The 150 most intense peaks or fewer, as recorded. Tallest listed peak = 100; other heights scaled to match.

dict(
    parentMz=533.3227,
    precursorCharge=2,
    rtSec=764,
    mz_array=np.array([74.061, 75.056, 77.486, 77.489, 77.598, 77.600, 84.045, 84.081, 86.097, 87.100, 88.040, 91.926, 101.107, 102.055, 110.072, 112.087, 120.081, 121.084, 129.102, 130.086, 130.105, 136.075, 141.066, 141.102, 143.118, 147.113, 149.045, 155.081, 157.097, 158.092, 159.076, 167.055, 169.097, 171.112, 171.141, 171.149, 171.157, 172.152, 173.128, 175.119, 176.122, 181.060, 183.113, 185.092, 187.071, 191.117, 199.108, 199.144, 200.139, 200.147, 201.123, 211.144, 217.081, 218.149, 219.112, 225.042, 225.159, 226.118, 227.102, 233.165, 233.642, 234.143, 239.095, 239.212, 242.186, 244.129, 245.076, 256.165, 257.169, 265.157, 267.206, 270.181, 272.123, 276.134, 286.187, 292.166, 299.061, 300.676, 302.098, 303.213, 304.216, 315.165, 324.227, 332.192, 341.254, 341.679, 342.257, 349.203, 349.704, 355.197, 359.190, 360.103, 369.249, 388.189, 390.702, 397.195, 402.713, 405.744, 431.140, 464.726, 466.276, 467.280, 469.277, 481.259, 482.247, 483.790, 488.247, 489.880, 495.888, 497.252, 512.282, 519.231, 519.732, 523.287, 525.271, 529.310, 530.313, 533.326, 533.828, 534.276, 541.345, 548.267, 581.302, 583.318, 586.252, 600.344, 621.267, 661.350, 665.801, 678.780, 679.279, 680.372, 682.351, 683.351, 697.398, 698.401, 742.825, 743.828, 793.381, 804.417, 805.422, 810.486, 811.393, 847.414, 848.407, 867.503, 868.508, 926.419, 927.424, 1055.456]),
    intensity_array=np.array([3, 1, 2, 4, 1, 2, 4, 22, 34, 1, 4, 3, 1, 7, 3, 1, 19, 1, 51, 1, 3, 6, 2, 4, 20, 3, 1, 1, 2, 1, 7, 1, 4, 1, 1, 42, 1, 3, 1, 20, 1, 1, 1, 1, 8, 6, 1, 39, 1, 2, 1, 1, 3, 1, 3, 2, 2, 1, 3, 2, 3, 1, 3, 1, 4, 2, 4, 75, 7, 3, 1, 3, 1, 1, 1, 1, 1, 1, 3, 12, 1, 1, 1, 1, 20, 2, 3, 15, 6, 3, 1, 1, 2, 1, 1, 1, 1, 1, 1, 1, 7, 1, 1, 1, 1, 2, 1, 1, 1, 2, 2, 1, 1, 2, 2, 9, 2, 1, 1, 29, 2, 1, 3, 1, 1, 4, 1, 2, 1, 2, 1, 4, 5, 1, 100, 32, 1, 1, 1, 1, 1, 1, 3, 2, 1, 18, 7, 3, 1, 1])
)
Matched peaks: 175.12 is y1+, 303.21 is y2+, 529.31 is y4+, 600.34 is y5+, 300.68 is y5++, 697.40 is y6+, 349.20 is y6++, 810.49 is y7+, 405.74 is y7++, 867.50 is y8+, 483.79 is y9++, 199.14 is b2+, 256.17 is b3+, 369.25 is b4+, 158.09 is y1-NH3+, 286.19 is y2-NH3+, 512.28 is y4-NH3+, 583.32 is y5-NH3+, 292.17 is y5-NH3++, 680.37 is y6-NH3+, 171.15 is a2+, 341.25 is a4+, 533.33 is p++, 129.10 is internal-VG-CO, 141.10 is internal-PA-CO, 143.12 is internal-GI-CO, 157.10 is internal-VG, 169.10 is internal-PA, 171.11 is internal-GI, 199.11 is internal-PE-CO, 211.14 is internal-IP, 227.10 is internal-PE, 270.18 is internal-VGI, 355.20 is internal-PEK, 523.29 is internal-PAPEK, 84.05 is immonium E-H2O, 84.08 is immonium K-NH3, 86.10 is immonium L/I, 101.11 is immonium K, 102.06 is immonium E, 112.09 is immonium R-NH3, 87.10 is immonium L/I iso1, 130.11 is internal-VG-CO iso1, 172.15 is a2+ iso1, 176.12 is y1+ iso1, 200.15 is b2+ iso1, 257.17 is b3+ iso1, 304.22 is y2+ iso1, 342.26 is a4+ iso1, 349.70 is y6++ iso1, 530.31 is y4+ iso1, 533.83 is p++ iso1, 698.40 is y6+ iso1, 868.51 is y8+ iso1
Interpretation: VVGIPAPEKR
Conf.: firm
Calculated mass: 1064.6342 Da | Share of listed intensity explained: 74% | Cleavages seen: 8 of 9 | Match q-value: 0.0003 | Source protein: Oligopeptide transport ATP-binding protein AppD (appD, B5Y897) | Position in protein: 148-157 | Taxon: Coprothermobacter proteolyticus | Order not shown by the fragments: P7-E8
Likely co-fragmented peptide: LKDADEDETDYKR/3 at m/z 533.25, with 242.19 is b2+, 466.28 is y3+, 581.30 is y4+, 682.35 is y5+, 811.39 is y6+, 926.42 is y7+, 1055.46 is y8+

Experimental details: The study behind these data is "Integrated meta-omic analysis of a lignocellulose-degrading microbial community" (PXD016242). Sample conditions: organism: SEM1b microbial consortium (Ruminiclostridium thermocellum, Coprothermobacter proteolyticus, Methanothermobacter thermautotrophicus and others); material: cells from culture; medium: spruce cellulose medium; time: 13 h. Proteins were proteolysed with trypsin. Recorded with HCD fragmentation (instrument: Q Exactive).